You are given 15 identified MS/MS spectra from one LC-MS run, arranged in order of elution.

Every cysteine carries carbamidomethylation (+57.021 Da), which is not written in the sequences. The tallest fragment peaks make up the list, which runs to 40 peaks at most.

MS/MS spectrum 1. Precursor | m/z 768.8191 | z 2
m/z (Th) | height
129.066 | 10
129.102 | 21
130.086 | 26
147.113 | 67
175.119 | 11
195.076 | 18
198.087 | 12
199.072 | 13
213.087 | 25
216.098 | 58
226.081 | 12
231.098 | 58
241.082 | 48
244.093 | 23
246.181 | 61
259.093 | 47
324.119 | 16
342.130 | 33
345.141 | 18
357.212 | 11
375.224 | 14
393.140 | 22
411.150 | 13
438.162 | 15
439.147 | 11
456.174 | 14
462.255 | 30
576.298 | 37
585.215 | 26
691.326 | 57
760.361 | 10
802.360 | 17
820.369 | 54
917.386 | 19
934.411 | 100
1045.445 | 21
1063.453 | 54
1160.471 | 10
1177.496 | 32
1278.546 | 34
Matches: {"EETNENEDNSEVK": "very high"}
PTMs: none
Molecular formula: C59H93N17O31
Calculated mass: 1535.6223 Da
Precursor mass error: +0.9 ppm
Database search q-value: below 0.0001
Marked peaks:
- 934.41: y8
- 147.11: y1
- 246.18: y2
- 216.10: int TN
- 231.10: a2
- 691.33: y6
- 1063.45: y9
- 820.37: y7
- 241.08: b2-H2O
- 259.09: b2
- 576.30: y5
- 1278.55: y11
- 342.13: b3-H2O
- 1177.50: y10
- 462.26: y4
- 130.09: y1-NH3
- 585.22: b5-H2O
- 244.09: int NE
- 129.10: y1-H2O
- 1045.45: y9-H2O
- 917.39: y8-NH3
- 345.14: int ETN
- 802.36: y7-H2O
- 456.17: b4-H2O
- 375.22: y3
- 198.09: int TN-H2O
- 226.08: int NE-H2O
- 357.21: y3-H2O
- 1160.47: y10-NH3

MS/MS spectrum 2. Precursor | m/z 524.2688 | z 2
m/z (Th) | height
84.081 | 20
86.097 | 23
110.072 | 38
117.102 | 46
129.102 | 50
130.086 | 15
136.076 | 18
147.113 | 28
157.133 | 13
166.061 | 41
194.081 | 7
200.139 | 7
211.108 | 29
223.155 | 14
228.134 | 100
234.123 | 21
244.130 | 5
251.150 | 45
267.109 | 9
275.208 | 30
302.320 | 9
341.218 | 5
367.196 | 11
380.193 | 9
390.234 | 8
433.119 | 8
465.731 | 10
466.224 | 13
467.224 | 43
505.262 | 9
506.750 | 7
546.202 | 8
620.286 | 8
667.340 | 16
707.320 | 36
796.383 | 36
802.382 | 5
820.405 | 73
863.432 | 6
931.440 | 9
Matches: {"VQISDDDKK": "very high"}
PTMs: none
Molecular formula: C43H74N12O18
Calculated mass: 1046.5244 Da
Precursor mass error: -1.3 ppm
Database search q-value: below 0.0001
Marked peaks:
- 228.13: b2
- 820.41: y7
- 129.10: y1-H2O
- 707.32: y6
- 275.21: y2
- 211.11: b2-NH3
- 147.11: y1
- 86.10: imm(L/I)
- 84.08: imm(K-NH3)
- 130.09: y1-NH3
- 466.22: y8-NH3++
- 465.73: y8-H2O++
- 505.26: y4
- 931.44: y8-NH3
- 620.29: y5
- 390.23: y3
- 433.12: int SDDD
- 200.14: a2
- 341.22: b3
- 244.13: y4-H2O++

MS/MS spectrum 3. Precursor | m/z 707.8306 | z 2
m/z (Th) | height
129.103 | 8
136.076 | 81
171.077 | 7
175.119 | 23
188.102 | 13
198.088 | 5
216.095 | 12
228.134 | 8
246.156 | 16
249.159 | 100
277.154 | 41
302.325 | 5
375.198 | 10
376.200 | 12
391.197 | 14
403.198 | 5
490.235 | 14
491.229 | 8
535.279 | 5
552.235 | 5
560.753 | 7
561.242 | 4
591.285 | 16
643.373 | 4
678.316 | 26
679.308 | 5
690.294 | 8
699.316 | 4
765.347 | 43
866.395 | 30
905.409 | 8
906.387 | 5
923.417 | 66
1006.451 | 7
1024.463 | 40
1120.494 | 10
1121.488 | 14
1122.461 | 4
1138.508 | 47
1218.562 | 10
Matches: {"YLNTGTSSTSNNR": "very high"}
PTMs: none
Molecular formula: C56H91N19O24
Calculated mass: 1413.6484 Da
Precursor mass error: -1.3 ppm
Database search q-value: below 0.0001
Marked peaks:
- 249.16: a2
- 136.08: imm(Y)
- 923.42: y9
- 1138.51: y11
- 765.35: y7
- 277.15: b2
- 1024.46: y10
- 866.40: y8
- 678.32: y6
- 175.12: y1
- 591.29: y5
- 1121.49: y11-NH3
- 490.24: y4
- 391.20: b3
- 1120.49: y11-H2O
- 228.13: int LN
- 905.41: y9-H2O
- 560.75: y11-H2O++
- 1006.45: y10-H2O
- 906.39: y9-NH3
- 699.32: prec-NH3++
- 561.24: y11-NH3++

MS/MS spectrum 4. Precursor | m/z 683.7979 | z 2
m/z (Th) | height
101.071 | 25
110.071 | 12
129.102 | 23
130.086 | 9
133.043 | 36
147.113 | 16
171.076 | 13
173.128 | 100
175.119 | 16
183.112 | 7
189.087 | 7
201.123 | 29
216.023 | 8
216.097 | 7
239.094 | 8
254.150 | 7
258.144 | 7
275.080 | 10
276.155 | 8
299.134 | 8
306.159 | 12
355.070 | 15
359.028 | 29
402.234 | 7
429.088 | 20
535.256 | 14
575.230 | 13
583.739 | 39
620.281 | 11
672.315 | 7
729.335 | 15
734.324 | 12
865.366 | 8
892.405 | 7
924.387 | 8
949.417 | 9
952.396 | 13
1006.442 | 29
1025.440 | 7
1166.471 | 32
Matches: {"TVCGGYGHCVEK": "very high"}
PTMs: only the fixed ones
Molecular formula: C56H87N17O19S2
Calculated mass: 1365.5806 Da
Precursor mass error: +0.5 ppm
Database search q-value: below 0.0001
Marked peaks:
- 173.13: a2
- 583.74: y10++
- 133.04: imm(C(cam))
- 1166.47: y10
- 1006.44: y9
- 201.12: b2
- 129.10: y1-H2O
- 147.11: y1
- 729.34: y6
- 535.26: y4
- 575.23: y10-NH3++
- 110.07: imm(H)
- 275.08: int CGG
- 130.09: y1-NH3
- 949.42: y8
- 276.16: y2
- 892.41: y7
- 672.32: y5
- 258.14: y2-H2O
- 183.11: b2-H2O

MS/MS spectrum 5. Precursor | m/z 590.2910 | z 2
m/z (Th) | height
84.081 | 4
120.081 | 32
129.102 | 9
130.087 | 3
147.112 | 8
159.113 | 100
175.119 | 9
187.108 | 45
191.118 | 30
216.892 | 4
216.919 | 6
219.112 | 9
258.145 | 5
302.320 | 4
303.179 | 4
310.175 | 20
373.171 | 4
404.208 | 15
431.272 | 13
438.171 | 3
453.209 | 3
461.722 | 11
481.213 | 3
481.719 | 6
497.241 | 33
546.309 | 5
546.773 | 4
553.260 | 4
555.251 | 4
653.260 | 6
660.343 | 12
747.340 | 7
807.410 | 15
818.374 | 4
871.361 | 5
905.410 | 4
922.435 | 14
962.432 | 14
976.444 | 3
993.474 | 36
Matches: {"SVADFNDKQR": "very high"}
PTMs: none
Molecular formula: C49H78N16O18
Calculated mass: 1178.5680 Da
Precursor mass error: -0.5 ppm
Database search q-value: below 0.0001
Marked peaks:
- 159.11: a2
- 187.11: b2
- 993.47: y8
- 497.24: y8++
- 120.08: imm(F)
- 807.41: y6
- 404.21: y6++
- 922.44: y7
- 431.27: y3
- 660.34: y5
- 461.72: y7++
- 175.12: y1
- 258.15: b3
- 303.18: y2
- 546.77: y9++
- 84.08: imm(K-NH3)
- 373.17: b4
- 905.41: y7-NH3
- 976.44: y8-NH3
- 453.21: y7-NH3++
Likely also present: AFGSAGHAGDYK, 2+, precursor 590.77. Ions: y1 147.11, b2 219.11, y2 310.18, y5 553.26, y7 747.34, y8 818.37, y10 962.43

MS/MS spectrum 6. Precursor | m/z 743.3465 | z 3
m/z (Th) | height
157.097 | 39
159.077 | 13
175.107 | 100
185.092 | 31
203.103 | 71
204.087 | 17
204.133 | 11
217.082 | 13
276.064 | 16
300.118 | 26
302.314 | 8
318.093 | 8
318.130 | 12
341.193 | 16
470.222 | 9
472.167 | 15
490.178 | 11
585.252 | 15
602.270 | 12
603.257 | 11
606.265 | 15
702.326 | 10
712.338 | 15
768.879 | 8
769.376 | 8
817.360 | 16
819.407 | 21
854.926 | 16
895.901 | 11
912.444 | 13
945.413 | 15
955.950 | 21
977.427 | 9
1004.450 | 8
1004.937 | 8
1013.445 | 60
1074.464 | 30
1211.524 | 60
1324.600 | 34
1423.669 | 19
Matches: {"TTDSDATIVIHEQSQTCHGK": "very high"}
PTMs: only the fixed ones
Molecular formula: C90H146N28O36S
Calculated mass: 2227.0175 Da
Precursor mass error: +0.1 ppm
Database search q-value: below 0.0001
Marked peaks:
- 175.11: a2
- 203.10: b2
- 1211.52: y10
- 1324.60: y11
- 185.09: b2-H2O
- 1074.46: y9
- 300.12: b3-H2O
- 955.95: y17++
- 819.41: y14++
- 1423.67: y12
- 817.36: y7
- 341.19: y3
- 854.93: y15++
- 945.41: y8
- 585.25: y5-NH3
- 712.34: y12++
- 606.27: y10++
- 912.44: y16++
- 217.08: int TD
- 318.13: b3
- 602.27: y5
- 204.13: y2
- 769.38: y13++ isotope
- 1004.45: b18-NH3++
- 768.88: y13++
- 318.09: int DSD

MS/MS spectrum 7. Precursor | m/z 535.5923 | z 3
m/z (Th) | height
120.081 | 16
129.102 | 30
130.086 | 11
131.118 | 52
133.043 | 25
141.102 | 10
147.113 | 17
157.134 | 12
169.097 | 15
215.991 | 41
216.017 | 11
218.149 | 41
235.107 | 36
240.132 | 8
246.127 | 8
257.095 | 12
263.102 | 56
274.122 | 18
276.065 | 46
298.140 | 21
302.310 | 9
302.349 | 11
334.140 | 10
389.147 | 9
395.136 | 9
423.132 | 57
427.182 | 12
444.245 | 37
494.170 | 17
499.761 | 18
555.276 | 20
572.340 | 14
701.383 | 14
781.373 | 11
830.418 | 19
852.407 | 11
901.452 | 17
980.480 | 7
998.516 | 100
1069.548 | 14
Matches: {"ICDFAPAEEKPEAK": "very high"}
PTMs: only the fixed ones
Molecular formula: C70H109N17O24S
Calculated mass: 1603.7552 Da
Precursor mass error: -0.1 ppm
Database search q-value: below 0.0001
Marked peaks:
- 998.52: y9
- 423.13: int CDF
- 218.15: y2
- 444.25: y4
- 129.10: y1-H2O
- 133.04: imm(C(cam))
- 298.14: int PAE
- 555.28: int PAEEK
- 830.42: y7
- 274.12: b2
- 499.76: y9++
- 147.11: y1
- 901.45: y8
- 494.17: int CDFA
- 120.08: imm(F)
- 1069.55: y10
- 572.34: y5
- 701.38: y6
- 427.18: int PAEE
- 130.09: y1-NH3
- 334.14: int DFA
- 389.15: b3
- 240.13: int APA
- 246.13: a2

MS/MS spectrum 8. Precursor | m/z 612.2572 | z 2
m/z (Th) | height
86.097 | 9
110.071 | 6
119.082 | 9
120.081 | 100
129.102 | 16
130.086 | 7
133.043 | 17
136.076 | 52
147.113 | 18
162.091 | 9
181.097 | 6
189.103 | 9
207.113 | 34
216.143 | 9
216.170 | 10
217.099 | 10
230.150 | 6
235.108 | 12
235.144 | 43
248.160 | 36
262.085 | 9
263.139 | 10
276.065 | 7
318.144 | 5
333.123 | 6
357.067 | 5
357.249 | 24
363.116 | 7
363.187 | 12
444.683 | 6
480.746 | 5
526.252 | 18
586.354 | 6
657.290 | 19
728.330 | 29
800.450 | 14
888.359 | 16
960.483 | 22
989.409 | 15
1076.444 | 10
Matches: {"FSTCAMYDTK": "very high"}
PTMs: only the fixed ones
Molecular formula: C52H78N12O18S2
Calculated mass: 1222.4998 Da
Precursor mass error: +0.0 ppm
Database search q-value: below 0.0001
Marked peaks:
- 120.08: imm(F)
- 136.08: imm(Y)
- 248.16: y2
- 207.11: a2
- 728.33: y6
- 657.29: y5
- 526.25: y4
- 147.11: y1
- 133.04: imm(C(cam))
- 129.10: y1-H2O
- 888.36: y7
- 989.41: y8
- 235.11: b2
- 363.19: y3
- 1076.44: y9
- 217.10: b2-H2O
- 262.09: int TC
- 363.12: int CAM
- 130.09: y1-NH3
- 230.15: y2-H2O
- 333.12: int TCA
- 444.68: y7++
- 318.14: b3-H2O

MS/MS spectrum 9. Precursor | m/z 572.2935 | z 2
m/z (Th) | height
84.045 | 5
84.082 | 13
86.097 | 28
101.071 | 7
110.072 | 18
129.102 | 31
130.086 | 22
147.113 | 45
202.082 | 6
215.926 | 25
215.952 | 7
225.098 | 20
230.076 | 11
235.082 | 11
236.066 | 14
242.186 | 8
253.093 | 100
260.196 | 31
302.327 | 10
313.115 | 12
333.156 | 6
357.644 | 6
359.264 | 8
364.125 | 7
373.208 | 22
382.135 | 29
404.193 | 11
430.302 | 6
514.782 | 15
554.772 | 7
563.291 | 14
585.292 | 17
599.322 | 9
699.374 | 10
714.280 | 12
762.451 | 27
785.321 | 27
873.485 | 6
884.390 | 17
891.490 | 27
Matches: {"DHEGFQAVLK": "very high"}
PTMs: none
Molecular formula: C51H78N14O16
Calculated mass: 1142.5720 Da
Precursor mass error: +0.4 ppm
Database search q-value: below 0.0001
Marked peaks:
- 253.09: b2
- 147.11: y1
- 260.20: y2
- 129.10: y1-H2O
- 382.14: b3
- 86.10: imm(L/I)
- 762.45: y7
- 785.32: b7
- 891.49: y8
- 130.09: y1-NH3
- 225.10: a2
- 110.07: imm(H)
- 884.39: b8
- 514.78: y9++
- 563.29: prec-H2O++
- 84.08: imm(K-NH3)
- 714.28: b6
- 404.19: int GFQA
- 235.08: b2-H2O
- 242.19: y2-H2O
- 359.26: y3
- 101.07: imm(Q)
- 364.13: b3-H2O
- 430.30: y4
- 357.64: b6++
- 333.16: int GFQ
- 873.49: y8-H2O
- 84.05: imm(E-H2O)

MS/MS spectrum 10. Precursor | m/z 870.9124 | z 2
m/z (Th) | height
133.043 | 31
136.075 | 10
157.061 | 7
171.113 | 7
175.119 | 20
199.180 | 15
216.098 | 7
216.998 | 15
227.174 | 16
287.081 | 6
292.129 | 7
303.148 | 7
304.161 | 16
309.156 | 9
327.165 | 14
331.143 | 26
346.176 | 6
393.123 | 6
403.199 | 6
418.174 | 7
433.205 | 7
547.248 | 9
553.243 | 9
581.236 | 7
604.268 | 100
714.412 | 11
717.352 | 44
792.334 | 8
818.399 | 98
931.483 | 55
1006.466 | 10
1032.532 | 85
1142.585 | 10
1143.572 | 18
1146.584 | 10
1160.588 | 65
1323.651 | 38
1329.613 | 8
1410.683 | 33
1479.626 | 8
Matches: {"LGCSYQTLTIGNEER": "very high"}
PTMs: only the fixed ones
Molecular formula: C72H117N21O27S
Calculated mass: 1739.8148 Da
Precursor mass error: -2.6 ppm
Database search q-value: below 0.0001
Marked peaks:
- 604.27: y5
- 818.40: y7
- 1032.53: y9
- 1160.59: y10
- 931.48: y8
- 717.35: y6
- 1323.65: y11
- 1410.68: y12
- 133.04: imm(C(cam))
- 331.14: b3
- 175.12: y1
- 1143.57: y10-NH3
- 304.16: y2
- 136.08: imm(Y)
- 1142.59: y10-H2O
- 1006.47: b9-H2O
- 547.25: y4
- 553.24: a5
- 792.33: b7-H2O
- 581.24: b5
- 171.11: b2
- 303.15: a3
- 292.13: int YQ
- 433.21: y3
- 418.17: b4

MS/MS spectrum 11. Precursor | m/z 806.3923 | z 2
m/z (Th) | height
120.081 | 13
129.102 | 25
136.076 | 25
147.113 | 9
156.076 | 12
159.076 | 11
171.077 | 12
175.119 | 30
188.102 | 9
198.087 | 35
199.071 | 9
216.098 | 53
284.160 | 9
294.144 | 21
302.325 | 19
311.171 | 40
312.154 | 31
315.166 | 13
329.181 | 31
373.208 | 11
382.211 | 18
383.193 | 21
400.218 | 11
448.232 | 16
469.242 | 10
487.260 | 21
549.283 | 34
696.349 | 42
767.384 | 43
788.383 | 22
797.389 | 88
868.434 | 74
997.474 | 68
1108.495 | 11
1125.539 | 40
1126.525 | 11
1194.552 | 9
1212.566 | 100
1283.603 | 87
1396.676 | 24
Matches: {"QSIASQETAFTCLR": "very high"}
PTMs: only the fixed ones
Molecular formula: C67H110N20O24S
Calculated mass: 1610.7723 Da
Precursor mass error: -1.4 ppm
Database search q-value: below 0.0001
Marked peaks:
- 1212.57: y10
- 797.39: prec-H2O++
- 1283.60: y11
- 868.43: y7
- 997.47: y8
- 216.10: b2
- 767.38: y6
- 696.35: y5
- 1125.54: y9
- 311.17: b3-H2O
- 198.09: b2-H2O
- 549.28: y4
- 312.15: b3-NH3
- 329.18: b3
- 175.12: y1
- 1396.68: y12
- 383.19: b4-NH3
- 382.21: b4-H2O
- 448.23: y3
- 120.08: imm(F)
- 159.08: int AS
- 400.22: b4
- 469.24: b5-H2O
- 188.10: a2
- 1194.55: y10-H2O
- 199.07: b2-NH3

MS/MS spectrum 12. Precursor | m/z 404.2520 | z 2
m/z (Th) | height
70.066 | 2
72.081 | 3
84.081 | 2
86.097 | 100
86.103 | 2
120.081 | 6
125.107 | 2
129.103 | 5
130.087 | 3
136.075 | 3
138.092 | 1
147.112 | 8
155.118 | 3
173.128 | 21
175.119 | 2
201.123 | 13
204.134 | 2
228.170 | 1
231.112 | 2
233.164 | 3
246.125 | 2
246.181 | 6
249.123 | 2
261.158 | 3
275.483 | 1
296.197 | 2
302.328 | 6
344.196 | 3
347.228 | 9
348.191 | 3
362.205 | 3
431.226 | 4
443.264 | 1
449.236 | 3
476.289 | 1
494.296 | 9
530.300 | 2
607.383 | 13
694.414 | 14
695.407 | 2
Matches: {"LSLFTVK": "very high"}
PTMs: none
Molecular formula: C39H66N8O10
Calculated mass: 806.4902 Da
Precursor mass error: -0.9 ppm
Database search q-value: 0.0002
Marked peaks:
- 86.10: imm(L/I)
- 173.13: a2
- 694.41: y6
- 201.12: b2
- 607.38: y5
- 494.30: y4
- 347.23: y3
- 147.11: y1
- 246.18: y2
- 120.08: imm(F)
- 129.10: y1-H2O
- 130.09: y1-NH3
- 344.20: int LFT-H2O
- 362.21: int LFT
- 449.24: int SLFT
- 72.08: imm(V)
- 348.19: int SLF
- 233.16: int LF-CO
- 261.16: int LF
- 249.12: int FT
- 84.08: imm(K-NH3)
- 296.20: b3-H2O
- 231.11: int FT-H2O
- 443.26: b4-H2O
- 476.29: y4-H2O
- 228.17: y2-H2O

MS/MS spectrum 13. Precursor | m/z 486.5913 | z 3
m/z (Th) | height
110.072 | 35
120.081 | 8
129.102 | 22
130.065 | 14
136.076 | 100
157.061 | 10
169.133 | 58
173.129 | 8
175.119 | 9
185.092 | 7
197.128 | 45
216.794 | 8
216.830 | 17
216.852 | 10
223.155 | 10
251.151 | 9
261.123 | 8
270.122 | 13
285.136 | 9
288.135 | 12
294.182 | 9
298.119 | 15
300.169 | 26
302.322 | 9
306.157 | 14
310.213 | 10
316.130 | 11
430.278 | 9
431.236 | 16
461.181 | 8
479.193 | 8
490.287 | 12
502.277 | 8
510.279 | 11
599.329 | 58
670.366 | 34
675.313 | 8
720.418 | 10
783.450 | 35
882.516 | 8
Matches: {"EWYPVIAPAHFK": "very high"}
PTMs: none
Molecular formula: C73H100N16O16
Calculated mass: 1456.7503 Da
Precursor mass error: +1.2 ppm
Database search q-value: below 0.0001
Marked peaks:
- 136.08: imm(Y)
- 169.13: int PV-CO
- 599.33: y5
- 197.13: int PV
- 110.07: imm(H)
- 783.45: y7
- 670.37: y6
- 300.17: y5++
- 129.10: y1-H2O
- 431.24: y3
- 298.12: b2-H2O
- 306.16: int PAH
- 288.14: a2
- 490.29: y9++
- 316.13: b2
- 310.21: int PVI
- 294.18: y2
- 285.14: int HF
- 261.12: int YP
- 882.52: y8
- 461.18: b3-H2O
- 675.31: b5
- 502.28: y4
- 120.08: imm(F)
- 479.19: b3

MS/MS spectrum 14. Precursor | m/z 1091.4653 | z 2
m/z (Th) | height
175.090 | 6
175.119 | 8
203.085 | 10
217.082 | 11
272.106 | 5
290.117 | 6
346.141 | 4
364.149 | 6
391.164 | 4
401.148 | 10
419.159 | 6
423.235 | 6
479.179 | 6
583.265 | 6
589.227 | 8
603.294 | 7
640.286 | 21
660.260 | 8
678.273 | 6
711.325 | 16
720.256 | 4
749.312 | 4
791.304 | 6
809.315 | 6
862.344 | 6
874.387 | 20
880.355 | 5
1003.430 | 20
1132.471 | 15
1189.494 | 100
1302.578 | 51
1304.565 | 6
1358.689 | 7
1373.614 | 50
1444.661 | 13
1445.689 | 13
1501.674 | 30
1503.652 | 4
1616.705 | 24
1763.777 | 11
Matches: {"MASEFDGAALGEEYAGCTFR": "very high"}
PTMs: only the fixed ones
Molecular formula: C93H136N24O33S2
Calculated mass: 2180.9143 Da
Precursor mass error: +0.8 ppm
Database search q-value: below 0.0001
Marked peaks:
- 1189.49: y10
- 1302.58: y11
- 1373.61: y12
- 1501.67: y14
- 1616.71: y15
- 640.29: y5
- 1003.43: y8
- 874.39: y7
- 711.33: y6
- 1132.47: y9
- 1444.66: y13
- 217.08: int SE
- 1763.78: y16
- 203.09: b2
- 401.15: b4-H2O
- 175.12: y1
- 290.12: b3
- 423.24: y3
- 862.34: b9-H2O
- 419.16: b4
- 364.15: int SEF
- 791.30: b8-H2O
- 479.18: int SEFD
- 809.32: b8
- 175.09: a2
- 583.27: y4
- 272.11: b3-H2O
- 880.36: b9
- 346.14: int SEF-H2O
- 391.16: a4

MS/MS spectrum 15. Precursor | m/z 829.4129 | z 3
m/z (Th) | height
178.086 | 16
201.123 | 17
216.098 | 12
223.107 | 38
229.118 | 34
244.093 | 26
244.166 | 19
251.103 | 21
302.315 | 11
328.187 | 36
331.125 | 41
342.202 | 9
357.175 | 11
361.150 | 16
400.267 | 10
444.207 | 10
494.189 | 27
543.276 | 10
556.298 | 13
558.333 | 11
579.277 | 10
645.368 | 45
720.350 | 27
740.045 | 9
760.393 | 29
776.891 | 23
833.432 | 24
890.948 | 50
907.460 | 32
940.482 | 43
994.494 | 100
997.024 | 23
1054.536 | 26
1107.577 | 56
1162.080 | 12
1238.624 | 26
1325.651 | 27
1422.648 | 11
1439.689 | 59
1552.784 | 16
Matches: {"YSQDLVDLINSMLSFDSSARPK": "very high"}
PTMs: none
Molecular formula: C108H172N28O37S
Calculated mass: 2485.2159 Da
Precursor mass error: +0.4 ppm
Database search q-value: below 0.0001
Marked peaks:
- 994.49: y9
- 1439.69: y13
- 1107.58: y10
- 890.95: y16++
- 645.37: y6
- 940.48: y17++
- 331.13: int SQD
- 223.11: a2
- 328.19: int DLV
- 229.12: int DL
- 907.46: y8
- 760.39: y7
- 1325.65: y12
- 494.19: b4
- 720.35: y13++
- 1054.54: y19++
- 1238.62: y11
- 244.09: int QD
- 833.43: y15++
- 997.02: y18++
- 776.89: y14++
- 251.10: b2
- 244.17: y2
- 201.12: int LS
- 361.15: b3-H2O
- 1552.78: y14
- 1162.08: y21++
- 216.10: int SQ
- 558.33: y5
- 357.18: int QDL
- 444.21: int SQDL
- 400.27: y3
- 342.20: int DLI

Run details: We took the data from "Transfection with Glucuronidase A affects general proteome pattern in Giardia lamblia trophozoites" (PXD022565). Sample species: Giardia duodenalis assemblage B. Sample conditions: strain: WBC6; material: trophozoites; genotype: wild type (untransfected); medium: modified TYI-S-33. Proteolysis was carried out with trypsin. Instrument used: Q Exactive HF. Fragmentation used: HCD.